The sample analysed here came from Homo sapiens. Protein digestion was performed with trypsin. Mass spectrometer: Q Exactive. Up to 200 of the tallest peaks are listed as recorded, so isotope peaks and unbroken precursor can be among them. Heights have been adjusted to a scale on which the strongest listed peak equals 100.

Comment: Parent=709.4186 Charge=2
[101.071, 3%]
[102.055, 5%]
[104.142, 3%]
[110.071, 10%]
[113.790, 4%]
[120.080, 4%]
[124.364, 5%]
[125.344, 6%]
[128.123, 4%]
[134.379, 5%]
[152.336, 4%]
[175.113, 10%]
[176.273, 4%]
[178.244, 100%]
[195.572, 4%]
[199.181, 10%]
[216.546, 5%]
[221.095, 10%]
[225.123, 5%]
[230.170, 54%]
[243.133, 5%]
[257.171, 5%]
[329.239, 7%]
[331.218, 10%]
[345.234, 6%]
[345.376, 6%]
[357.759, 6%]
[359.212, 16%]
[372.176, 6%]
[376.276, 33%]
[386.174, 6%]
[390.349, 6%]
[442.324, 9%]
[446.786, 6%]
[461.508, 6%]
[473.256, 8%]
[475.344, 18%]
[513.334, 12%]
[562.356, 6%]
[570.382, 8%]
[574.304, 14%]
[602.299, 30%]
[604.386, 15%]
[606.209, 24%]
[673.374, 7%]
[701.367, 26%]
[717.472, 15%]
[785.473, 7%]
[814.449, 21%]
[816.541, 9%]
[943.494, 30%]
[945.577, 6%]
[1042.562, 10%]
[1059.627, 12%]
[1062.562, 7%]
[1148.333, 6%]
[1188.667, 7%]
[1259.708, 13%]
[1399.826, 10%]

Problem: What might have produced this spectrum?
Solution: (+229.16)-ENEVIEVK(+229.16), 0.99

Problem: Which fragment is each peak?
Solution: 102.055 (imm. E); 128.123 (reporter); 230.170 (cleaved tag); 331.218 (a1); 359.212 (b1); 376.276 (y1); 473.256 (b2); 475.344 (y2); 574.304 (a3); 602.299 (b3); 604.386 (y3); 673.374 (a4); 701.367 (b4); 717.472 (y4); 814.449 (b5); 816.541 (y5); 943.494 (b6); 945.577 (y6); 1042.562 (b7); 1059.627 (y7)

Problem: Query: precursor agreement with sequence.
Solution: The theoretical m/z is 709.4188, which gives an error of -0.2 ppm.

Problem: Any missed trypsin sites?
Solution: No missed cleavages.